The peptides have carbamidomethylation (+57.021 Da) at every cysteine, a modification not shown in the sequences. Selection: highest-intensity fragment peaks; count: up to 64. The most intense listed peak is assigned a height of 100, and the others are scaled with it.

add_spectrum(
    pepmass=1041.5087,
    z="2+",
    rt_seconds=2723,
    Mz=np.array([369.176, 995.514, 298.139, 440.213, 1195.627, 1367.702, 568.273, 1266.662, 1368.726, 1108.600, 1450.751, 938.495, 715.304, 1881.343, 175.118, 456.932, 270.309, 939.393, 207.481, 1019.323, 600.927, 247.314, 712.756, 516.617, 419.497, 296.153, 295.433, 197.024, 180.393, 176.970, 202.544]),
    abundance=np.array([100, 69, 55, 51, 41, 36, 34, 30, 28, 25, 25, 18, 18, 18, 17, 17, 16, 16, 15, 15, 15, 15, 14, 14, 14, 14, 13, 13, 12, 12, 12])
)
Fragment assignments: {"175.118": "y1", "938.495": "y8", "995.514": "y9", "1108.600": "y10", "1195.627": "y11", "1266.662": "y12", "1367.702": "y13", "298.139": "b3", "369.176": "b4", "440.213": "b5", "568.273": "b6", "715.304": "b7", "1450.751": "y14-CH4SO"}
Potential peptides:
1. (+26)-VGDAAQM(ox)TASLGASYEVLTR | highly likely
Share of listed intensity explained: 65%
Cleavages seen: 11 of 19
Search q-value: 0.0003
Protein's organism: Flavobacterium johnsoniae
Observed mass: 2081.003 Da
Residues whose order the peaks leave open: V1-D3, A13-T19

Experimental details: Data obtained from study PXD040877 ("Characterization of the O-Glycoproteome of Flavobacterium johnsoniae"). Sample organism: Flavobacterium johnsoniae UW101. The sample: strain: UW101; extract: SDS-PAGE gel bands, trypsin digest. The digest was prepared with trypsin. The peptides were measured on Orbitrap Fusion Lumos.